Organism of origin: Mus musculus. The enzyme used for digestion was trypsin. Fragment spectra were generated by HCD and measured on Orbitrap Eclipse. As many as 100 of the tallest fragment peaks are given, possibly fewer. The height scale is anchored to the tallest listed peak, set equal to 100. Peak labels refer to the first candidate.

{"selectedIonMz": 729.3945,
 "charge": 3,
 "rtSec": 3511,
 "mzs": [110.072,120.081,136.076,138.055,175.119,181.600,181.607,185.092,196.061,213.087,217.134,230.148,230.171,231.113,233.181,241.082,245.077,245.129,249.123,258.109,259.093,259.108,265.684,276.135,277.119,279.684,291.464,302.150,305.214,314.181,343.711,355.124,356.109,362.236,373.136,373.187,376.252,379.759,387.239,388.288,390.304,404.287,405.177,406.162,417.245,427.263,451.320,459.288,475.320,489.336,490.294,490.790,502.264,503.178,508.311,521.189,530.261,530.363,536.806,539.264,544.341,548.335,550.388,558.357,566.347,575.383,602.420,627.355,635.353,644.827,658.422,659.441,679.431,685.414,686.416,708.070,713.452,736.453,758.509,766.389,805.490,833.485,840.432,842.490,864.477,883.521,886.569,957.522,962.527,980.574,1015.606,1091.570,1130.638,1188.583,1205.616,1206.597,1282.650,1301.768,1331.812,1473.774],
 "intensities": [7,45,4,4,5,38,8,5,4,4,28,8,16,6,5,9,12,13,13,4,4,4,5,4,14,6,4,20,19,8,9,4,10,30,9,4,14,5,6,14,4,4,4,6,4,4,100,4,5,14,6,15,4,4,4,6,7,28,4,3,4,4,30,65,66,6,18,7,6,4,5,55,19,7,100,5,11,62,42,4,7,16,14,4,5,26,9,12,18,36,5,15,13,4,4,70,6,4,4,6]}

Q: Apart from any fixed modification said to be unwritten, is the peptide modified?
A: Yes, specifically a TMTpro tag on the N-terminus and a TMTpro tag on K14.

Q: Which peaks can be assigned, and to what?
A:
imm F	120.08
int(DP-CO)	185.09
int(DP)	213.09
int(PF-CO)	217.13
int(EE-H2O)	241.08
int(ED)	245.08
int(PF)	245.13
int(FE-CO)	249.12
int(EE)	259.09
int(FE-H2O)	259.11
int(QF)	276.14
int(FE)	277.12
int(PFG)	302.15
tag ion	305.21
b1	362.24
int(QFE)	405.18
int(FEE)	406.16
y1	451.32
b2	459.29
y6^2	490.79
int(FEED)	521.19
int(PFGLD)	530.26
a3	530.36
y2-H2O	548.34
b3	558.36
y2	566.35
a4	658.42
y3	679.43
b4	686.42
y4	736.45
a5	805.49
b5	833.49
y5	883.52
b6	962.53
y6	980.57
b7	1091.57
b8-H2O	1188.58
b8	1206.60

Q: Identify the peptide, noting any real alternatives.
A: (tmtpro)-GPVQFEEDPFGLDK(tmtpro)
Conf.: 99%
Close rivals: none

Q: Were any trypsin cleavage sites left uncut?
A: None were missed.

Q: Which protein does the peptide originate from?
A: SNW domain-containing protein 1 (Snw1, Q9CSN1), residues 490 to 503.

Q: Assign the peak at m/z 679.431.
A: The peak at m/z 679.431 is assigned to y3, which represents the last 3 residues (LDK), charge 1+.

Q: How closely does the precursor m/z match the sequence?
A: Expected m/z 729.3924; deviation +2.9 ppm.